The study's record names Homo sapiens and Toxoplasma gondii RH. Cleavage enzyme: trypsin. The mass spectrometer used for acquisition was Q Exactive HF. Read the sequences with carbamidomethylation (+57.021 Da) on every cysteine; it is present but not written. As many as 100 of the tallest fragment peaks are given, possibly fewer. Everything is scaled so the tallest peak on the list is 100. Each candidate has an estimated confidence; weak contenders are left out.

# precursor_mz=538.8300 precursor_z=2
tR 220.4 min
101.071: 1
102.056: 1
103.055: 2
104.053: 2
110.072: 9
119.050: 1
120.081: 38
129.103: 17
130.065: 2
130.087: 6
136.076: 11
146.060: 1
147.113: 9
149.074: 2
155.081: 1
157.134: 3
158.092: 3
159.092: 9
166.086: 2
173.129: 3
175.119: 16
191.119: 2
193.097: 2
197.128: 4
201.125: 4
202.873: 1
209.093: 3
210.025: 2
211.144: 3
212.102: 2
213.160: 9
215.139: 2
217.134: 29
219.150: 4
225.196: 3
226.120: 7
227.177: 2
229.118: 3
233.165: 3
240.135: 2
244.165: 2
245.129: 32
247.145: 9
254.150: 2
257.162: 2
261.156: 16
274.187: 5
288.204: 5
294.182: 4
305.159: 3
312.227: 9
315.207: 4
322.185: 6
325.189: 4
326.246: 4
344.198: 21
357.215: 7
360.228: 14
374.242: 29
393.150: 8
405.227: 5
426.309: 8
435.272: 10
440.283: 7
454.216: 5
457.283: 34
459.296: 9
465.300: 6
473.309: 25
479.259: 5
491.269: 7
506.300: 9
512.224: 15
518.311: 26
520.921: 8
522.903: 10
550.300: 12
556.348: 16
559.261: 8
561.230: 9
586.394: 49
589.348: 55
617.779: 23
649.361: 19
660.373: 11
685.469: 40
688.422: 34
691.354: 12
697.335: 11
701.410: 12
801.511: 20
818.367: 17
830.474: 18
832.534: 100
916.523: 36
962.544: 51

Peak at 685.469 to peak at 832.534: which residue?
The interval measures 147.065 and matches phenylalanine (F), residue mass 147.068.

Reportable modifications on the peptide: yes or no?
None.

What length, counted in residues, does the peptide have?
Residue count: 9.

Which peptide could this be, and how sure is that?
FPFVLVLNK, probability 0.99

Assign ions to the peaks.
{"120.081": "immonium F", "129.103": "y1-H2O", "130.087": "y1-NH3", "147.113": "y1", "217.134": "a2", "245.129": "b2", "261.156": "y2", "312.227": "VLV internal", "326.246": "LVL internal", "344.198": "PFV internal", "357.215": "y3-NH3", "360.228": "FVL internal", "374.242": "y3", "457.283": "PFVL internal", "459.296": "FVLV internal", "465.300": "y8++", "473.309": "y4", "491.269": "b4", "556.348": "PFVLV internal", "586.394": "y5", "685.469": "y6", "832.534": "y7"}

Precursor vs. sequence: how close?
The error is +2.3 ppm relative to the theoretical m/z of 538.8288.

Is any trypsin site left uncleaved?
None.